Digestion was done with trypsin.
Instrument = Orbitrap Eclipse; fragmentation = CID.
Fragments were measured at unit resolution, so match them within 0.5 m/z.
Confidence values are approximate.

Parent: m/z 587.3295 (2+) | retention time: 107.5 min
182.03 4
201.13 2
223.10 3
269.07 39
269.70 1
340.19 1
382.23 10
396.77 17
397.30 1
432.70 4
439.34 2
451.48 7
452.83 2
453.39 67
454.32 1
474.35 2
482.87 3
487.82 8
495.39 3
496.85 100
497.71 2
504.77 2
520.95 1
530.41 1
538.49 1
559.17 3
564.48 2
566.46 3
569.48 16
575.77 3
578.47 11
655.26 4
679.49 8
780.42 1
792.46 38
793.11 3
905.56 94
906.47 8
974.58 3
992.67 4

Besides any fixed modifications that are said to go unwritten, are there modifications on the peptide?
Yes, the peptide carries a TMTpro tag on the N-terminus and carbamidomethylation on C2.

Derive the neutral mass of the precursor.
With 1.00728 as the proton mass, (m/z − 1.00728) × 2 = 1172.644 Da.

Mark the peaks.
182.03 (y1), 269.07 (y2), 382.23 (y3), 495.39 (y4), 566.46 (b2), 679.49 (b3), 792.46 (b4), 905.56 (b5), 992.67 (b6), 974.58 (b6-H2O), 578.47 (p-H2O++), 906.47 (b5 isotope)

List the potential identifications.
[TMTpro]-TC[Carbamidomethyl]LLISY
Confidence: 0.99